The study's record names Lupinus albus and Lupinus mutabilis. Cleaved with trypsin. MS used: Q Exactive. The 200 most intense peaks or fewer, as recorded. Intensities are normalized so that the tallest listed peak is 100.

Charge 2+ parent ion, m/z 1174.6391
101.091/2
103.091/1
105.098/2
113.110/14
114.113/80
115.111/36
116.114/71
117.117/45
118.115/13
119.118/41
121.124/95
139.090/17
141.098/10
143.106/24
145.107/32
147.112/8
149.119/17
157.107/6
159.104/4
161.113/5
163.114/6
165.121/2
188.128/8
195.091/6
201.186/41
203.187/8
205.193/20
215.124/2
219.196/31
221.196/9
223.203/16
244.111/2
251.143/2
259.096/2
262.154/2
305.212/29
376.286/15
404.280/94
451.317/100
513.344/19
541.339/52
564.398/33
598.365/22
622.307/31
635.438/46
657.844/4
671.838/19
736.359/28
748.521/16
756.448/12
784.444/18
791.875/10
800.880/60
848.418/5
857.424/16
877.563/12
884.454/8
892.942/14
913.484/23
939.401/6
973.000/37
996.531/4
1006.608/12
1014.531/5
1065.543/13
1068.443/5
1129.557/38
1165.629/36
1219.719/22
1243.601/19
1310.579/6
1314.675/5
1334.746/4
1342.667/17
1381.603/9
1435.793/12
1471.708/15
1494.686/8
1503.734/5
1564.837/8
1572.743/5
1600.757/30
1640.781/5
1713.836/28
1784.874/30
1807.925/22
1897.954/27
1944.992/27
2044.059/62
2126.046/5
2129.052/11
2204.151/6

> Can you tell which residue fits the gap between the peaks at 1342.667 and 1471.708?
The residue mass of glutamate (E) is 129.043, which matches the gap of 129.041.

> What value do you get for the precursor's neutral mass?
(m/z − 1.00728) × 2 = 2347.264 Da.

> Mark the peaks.
ion	m/z
y1	451.317
y2	564.398
y3	635.438
y4	748.521
y5	877.563
y6	1006.608
y8	1219.719
y9	1334.746
y10	1435.793
y11	1564.837
y13	1807.925
y14	1944.992
y14++	973.000
b1	404.280
b2	541.339
b3	598.365
b4	784.444
b5	913.484
b6	1014.531
b7	1129.557
b8	1243.601
b8++	622.307
b9	1342.667
b9++	671.838
b10	1471.708
b10++	736.359
b11	1600.757
b11++	800.880
b12	1713.836
b12++	857.424
b13	1784.874
b13++	892.942
b14	1897.954
b11-H2O++	791.875
b12-H2O++	848.418
a1	376.286
a2	513.344
a4	756.448
a9	1314.675
precursor-H2O++	1165.629
whole tag	305.212
reporter ion	113.110
reporter ion	114.113
reporter ion	115.111
reporter ion	116.114
reporter ion	117.117
reporter ion	118.115
reporter ion	119.118

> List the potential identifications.
(+304.21)-VHGWETDNVEEIAIK(+304.21) (prob. 0.90); or (+304.21)-VHGWETDNVEEIALK(+304.21) (prob. 0.10)
Leucine and isoleucine cannot be told apart here.

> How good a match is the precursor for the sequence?
The deviation from the calculated m/z of 1174.6389 is +0.1 ppm.